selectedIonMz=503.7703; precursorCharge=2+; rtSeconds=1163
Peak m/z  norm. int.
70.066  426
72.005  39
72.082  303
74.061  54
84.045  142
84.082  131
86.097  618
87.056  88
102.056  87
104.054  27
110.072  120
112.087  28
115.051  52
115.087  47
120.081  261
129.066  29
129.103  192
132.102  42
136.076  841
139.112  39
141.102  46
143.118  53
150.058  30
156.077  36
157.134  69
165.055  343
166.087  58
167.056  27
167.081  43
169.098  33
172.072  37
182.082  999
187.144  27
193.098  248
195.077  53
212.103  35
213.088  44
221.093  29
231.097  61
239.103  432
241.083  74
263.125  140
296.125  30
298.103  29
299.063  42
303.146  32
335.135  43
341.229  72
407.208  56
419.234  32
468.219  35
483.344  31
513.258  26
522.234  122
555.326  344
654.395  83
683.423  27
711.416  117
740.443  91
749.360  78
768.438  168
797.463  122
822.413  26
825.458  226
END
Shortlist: {"ALRVDVGGGY": "confident"}
Modifications: none
Elemental formula: C44H71N13O14
Calculated mass: 1005.5243 Da
Share of listed intensity explained: 58%
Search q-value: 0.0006
Protein match: PorV/PorQ family protein (NITMOv2_2288, A0A0K2GCV8)
Species: Nitrospira moscoviensis
Order taken from the database: A1-L2, V4-D5
Peak annotations: 182.082 -> y1, 136.076 -> Y immonium, 86.097 -> L/I immonium, 239.103 -> y2, 555.326 -> b5, 72.082 -> V immonium, 825.458 -> b9, 768.438 -> b8, 797.463 -> a9, 711.416 -> b7, 740.443 -> a8, 87.056 -> internal GG-CO, 654.395 -> b6, 341.229 -> b3, 157.134 -> a2, 115.051 -> internal GG, 335.135 -> y4-H2O, 172.072 -> internal GGG, 296.125 -> y3, 221.093 -> y2-H2O, 112.087 -> R-NH3 immonium, 683.423 -> a7, 822.413 -> y8

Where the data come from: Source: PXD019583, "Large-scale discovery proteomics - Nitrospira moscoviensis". The sample was taken from Nitrospira moscoviensis. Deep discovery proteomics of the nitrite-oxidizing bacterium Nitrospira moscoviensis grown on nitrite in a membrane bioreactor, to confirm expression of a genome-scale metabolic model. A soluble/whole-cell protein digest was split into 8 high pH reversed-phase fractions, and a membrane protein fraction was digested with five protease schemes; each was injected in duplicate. Experimental condition: strain: M-1; genome: NZ_CP011801.1; material: cells; medium: NOB mineral salts medium with nitrite; setting: membrane bioreactor, steady state; extract: membrane protein fraction (DDM solubilised). The proteins were cleaved with chymotrypsin. Mass spectrometer: Q Exactive.